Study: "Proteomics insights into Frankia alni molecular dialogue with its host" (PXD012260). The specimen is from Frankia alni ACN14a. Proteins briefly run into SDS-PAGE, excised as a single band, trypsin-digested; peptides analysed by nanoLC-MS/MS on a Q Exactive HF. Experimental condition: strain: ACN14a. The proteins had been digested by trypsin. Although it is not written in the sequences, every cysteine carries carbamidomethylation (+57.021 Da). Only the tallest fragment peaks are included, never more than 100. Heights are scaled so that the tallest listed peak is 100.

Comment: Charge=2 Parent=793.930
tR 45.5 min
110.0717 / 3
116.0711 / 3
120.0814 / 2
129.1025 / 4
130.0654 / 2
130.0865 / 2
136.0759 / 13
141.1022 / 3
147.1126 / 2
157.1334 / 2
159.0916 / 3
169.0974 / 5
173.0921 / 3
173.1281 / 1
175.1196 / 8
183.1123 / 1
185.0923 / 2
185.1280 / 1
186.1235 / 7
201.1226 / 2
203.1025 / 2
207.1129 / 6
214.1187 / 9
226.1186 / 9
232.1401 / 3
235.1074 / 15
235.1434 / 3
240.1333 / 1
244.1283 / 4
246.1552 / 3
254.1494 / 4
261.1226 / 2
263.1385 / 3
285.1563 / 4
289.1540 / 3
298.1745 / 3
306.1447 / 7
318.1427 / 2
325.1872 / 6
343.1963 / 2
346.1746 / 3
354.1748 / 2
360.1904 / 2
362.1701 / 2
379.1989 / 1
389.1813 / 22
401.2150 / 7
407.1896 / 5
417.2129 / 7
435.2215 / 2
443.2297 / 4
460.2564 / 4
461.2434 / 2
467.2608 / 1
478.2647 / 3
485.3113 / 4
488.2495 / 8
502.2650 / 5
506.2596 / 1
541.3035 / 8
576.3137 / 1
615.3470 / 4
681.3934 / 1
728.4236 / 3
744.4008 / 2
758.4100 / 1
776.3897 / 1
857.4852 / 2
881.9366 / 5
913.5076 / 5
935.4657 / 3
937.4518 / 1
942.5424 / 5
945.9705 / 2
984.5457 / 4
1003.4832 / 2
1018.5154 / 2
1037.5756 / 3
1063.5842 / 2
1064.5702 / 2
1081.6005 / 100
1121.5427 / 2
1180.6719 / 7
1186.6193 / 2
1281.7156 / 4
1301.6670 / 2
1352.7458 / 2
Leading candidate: YAATVPAGQLLTPER [99%]
Mods: none
Elemental formula: C71H115N19O22
Calculated monoisotopic mass: 1585.8464 Da
Share of listed intensity explained: 66%
Cleavages seen: 11 of 14
Source protein: Helicase HerA central domain-containing protein (FRAAL2645, Q0RMG0)
Location: 516-530
Taxon: Frankia alni
Annotation:
| m/z | ion |
|---|---|
| 136.08 | imm. Y |
| 141.10 | int. PA-CO |
| 169.10 | int. PA |
| 173.09 | int. AT |
| 173.13 | int. TV-CO |
| 175.12 | y1+ |
| 183.11 | int. TV-H2O |
| 201.12 | int. TV |
| 207.11 | a2+ |
| 226.12 | int. PAG |
| 235.11 | b2+ |
| 244.13 | int. AAT |
| 298.17 | int. TVP |
| 306.14 | b3+ |
| 325.19 | int. VPAG |
| 343.20 | int. AATV |
| 354.17 | int. PAGQ |
| 379.20 | a4+ |
| 389.18 | b4-H2O+ |
| 401.22 | y3+ |
| 407.19 | b4+ |
| 467.26 | int. PAGQL |
| 478.26 | a5+ |
| 488.25 | b5-H2O+ |
| 502.27 | y4+ |
| 506.26 | b5+ |
| 541.30 | y10++ |
| 615.35 | y5+ |
| 728.42 | y6+ |
| 913.51 | y8+ |
| 984.55 | y9+ |
| 1063.58 | y10-H2O+ |
| 1064.57 | y10-NH3+ |
| 1081.60 | y10+ |
| 1180.67 | y11+ |
| 1281.72 | y12+ |
| 1352.75 | y13+ |